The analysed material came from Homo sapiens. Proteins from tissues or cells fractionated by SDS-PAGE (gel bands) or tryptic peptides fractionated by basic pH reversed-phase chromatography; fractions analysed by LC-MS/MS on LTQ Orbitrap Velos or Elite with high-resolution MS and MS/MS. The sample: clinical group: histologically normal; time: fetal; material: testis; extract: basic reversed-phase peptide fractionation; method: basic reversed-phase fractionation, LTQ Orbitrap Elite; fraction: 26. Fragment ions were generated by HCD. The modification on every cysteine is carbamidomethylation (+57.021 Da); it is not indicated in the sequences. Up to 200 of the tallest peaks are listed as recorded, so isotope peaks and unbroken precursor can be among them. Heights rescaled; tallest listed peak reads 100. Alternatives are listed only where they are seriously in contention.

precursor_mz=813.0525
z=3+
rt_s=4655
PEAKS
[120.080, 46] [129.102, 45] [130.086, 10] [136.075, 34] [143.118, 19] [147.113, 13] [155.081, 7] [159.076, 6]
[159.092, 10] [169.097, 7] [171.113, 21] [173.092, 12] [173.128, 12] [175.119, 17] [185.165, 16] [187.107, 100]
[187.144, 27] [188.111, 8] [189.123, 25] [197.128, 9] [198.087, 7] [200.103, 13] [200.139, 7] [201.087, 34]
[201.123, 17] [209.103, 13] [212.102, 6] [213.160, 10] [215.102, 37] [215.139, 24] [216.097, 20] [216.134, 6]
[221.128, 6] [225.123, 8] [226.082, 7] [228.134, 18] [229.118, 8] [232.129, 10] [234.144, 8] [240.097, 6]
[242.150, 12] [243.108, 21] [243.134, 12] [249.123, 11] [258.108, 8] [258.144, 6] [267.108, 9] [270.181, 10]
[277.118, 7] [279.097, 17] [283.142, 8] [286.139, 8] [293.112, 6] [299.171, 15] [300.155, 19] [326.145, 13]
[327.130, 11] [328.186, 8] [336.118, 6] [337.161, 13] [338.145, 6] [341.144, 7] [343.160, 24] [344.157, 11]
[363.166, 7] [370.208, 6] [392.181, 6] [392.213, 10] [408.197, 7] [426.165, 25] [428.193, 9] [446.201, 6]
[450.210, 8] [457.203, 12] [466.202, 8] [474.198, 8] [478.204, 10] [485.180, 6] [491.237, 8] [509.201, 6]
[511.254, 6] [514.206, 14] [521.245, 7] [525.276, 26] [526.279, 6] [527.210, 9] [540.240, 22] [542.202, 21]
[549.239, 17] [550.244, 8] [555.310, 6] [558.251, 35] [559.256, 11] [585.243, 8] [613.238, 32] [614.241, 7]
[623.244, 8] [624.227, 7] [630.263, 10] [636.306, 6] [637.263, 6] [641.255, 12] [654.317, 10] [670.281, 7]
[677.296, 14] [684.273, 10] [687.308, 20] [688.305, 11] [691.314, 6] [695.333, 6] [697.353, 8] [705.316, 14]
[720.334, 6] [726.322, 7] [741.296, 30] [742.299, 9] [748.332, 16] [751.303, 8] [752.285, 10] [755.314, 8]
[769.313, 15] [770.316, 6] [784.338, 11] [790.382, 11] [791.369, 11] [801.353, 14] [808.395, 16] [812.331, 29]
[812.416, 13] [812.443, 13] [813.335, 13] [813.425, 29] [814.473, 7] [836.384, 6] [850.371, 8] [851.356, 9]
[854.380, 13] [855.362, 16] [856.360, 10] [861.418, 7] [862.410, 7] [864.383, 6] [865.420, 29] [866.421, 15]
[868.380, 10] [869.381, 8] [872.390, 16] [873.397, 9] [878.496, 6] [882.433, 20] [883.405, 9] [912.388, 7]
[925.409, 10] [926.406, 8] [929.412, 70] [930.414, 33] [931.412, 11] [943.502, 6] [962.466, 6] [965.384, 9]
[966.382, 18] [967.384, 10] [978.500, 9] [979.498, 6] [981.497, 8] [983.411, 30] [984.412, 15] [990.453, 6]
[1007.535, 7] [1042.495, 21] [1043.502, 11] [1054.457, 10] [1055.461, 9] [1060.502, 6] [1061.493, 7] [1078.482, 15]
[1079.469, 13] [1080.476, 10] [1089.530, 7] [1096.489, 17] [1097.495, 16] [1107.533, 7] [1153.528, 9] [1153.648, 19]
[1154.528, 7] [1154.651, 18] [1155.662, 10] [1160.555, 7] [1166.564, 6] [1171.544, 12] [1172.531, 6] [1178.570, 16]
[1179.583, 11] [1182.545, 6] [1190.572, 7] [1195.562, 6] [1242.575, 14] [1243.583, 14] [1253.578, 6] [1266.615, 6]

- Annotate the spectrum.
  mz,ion
189.123,y2
525.276,y5
654.317,y6
801.353,y7
872.390,y8
929.412,y9
1042.495,y10
1171.544,y11
1242.575,y12
215.102,b2
343.160,b3
457.203,b4
558.251,b5
705.316,b6
868.380,b7
983.411,b8
1096.489,b9
1195.562,b10
171.113,y2-H2O
299.171,y3-H2O
300.155,y3-NH3
370.208,y4-H2O
636.306,y6-H2O
808.395,y8-CH4SO
854.380,y8-H2O
855.362,y8-NH3
912.388,y9-NH3
978.500,y10-CH4SO
1107.533,y11-CH4SO
1153.528,y11-H2O
1178.570,y12-CH4SO
540.240,b5-H2O
687.308,b6-H2O
850.371,b7-H2O
851.356,b7-NH3
966.382,b8-NH3
1078.482,b9-H2O
1079.469,b9-NH3
187.107,a2
173.092,internal AE-CO
185.165,internal IV-CO
198.087,internal NT-H2O
200.103,internal AQ
200.139,internal VQ-CO
201.087,internal AE
201.123,internal DI-CO
209.103,internal HA
213.160,internal IV
215.139,internal EL-CO
216.097,internal NT
221.128,internal TF-CO
225.123,internal EL-H2O
228.134,internal VQ
229.118,internal DI
242.150,internal LGA
243.108,internal QN
243.134,internal EL
249.123,internal TF
267.108,internal EH
279.097,internal YD
326.145,internal QNT-H2O
328.186,internal DIV
337.161,internal HAQ
338.145,internal EHA
344.157,internal QNT
363.166,internal NTF
392.181,internal YDI
408.197,internal HAQA
426.165,internal FYD
466.202,internal EHAQ
485.180,internal AM(+15.99)EH
527.210,internal TFYD
120.080,imm. F
136.075,imm. Y
188.111,a2+i
526.279,y5+i
559.256,b5+i
856.360,y8-NH3+i
869.381,b7+i
873.397,y8+i
930.414,y9+i
931.412,y9+2i
967.384,b8-NH3+i
979.498,y10-CH4SO+i
984.412,b8+i
1043.502,y10+i
1080.476,b9-NH3+i
1097.495,b9+i
1154.528,y11-H2O+i
1179.583,y12-CH4SO+i
1243.583,y12+i

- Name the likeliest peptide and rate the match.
  DVQNTFYDIVAELGAM(+15.99)EHAQAV [firm]

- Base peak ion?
  What appears at m/z 187.107 is a2, namely the first 2 residues (DV), charge 1+, minus CO.

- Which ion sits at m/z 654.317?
  m/z 654.317, ion y6, the last 6 residues (EHAQAV), charge 1+.

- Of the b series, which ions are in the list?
  b2, b3, b4, b5, b6, b7, b8, b9 and b10.